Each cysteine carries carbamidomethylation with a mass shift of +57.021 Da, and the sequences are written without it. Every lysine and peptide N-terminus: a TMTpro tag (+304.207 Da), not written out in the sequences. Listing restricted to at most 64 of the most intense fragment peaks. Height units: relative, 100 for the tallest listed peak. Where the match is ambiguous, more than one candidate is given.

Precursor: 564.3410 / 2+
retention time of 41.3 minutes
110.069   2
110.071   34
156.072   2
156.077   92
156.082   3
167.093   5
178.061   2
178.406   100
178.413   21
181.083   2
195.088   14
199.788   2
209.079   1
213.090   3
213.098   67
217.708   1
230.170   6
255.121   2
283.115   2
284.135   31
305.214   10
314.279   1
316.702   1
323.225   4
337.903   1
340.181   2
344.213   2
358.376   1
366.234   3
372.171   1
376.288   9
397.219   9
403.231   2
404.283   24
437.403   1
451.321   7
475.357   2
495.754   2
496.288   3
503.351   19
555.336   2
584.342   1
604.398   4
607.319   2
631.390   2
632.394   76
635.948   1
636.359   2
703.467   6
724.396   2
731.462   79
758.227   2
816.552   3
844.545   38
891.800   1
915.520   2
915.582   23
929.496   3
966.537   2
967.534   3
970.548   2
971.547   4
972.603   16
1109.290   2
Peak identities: y1 = 156.077 | y2 = 213.098 | y3 = 284.135 | y4 = 397.219 | y5 = 496.288 | y7 = 724.396 | b1 = 404.283 | b2 = 503.351 | b3 = 632.394 | b4 = 731.462 | b5 = 844.545 | b6 = 915.582 | b7 = 972.603 | y2-H2O = 195.088 | y6-H2O = 607.319 | a1 = 376.288 | a2 = 475.357 | a3 = 604.398 | a4 = 703.467 | a5 = 816.552 | precursor-H2O(2+) = 555.336 | imm(H) = 110.071 | cleaved tag = 305.214
Shortlist:
- VVEVLAGH (99%)
Formula: C45[13C]7H87N11[15N]2O14; Precursor mass error: +0.3 ppm; Cleavages seen: 7 of 7; Species: Homo sapiens; Observed mass: 1126.667 Da; Order not fixed by the main ion series: none

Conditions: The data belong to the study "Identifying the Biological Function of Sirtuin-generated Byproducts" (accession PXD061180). Organism(s): Homo sapiens. Proteolysis: trypsin. Spectra were acquired by HCD fragmentation; the instrument was Orbitrap Fusion Lumos.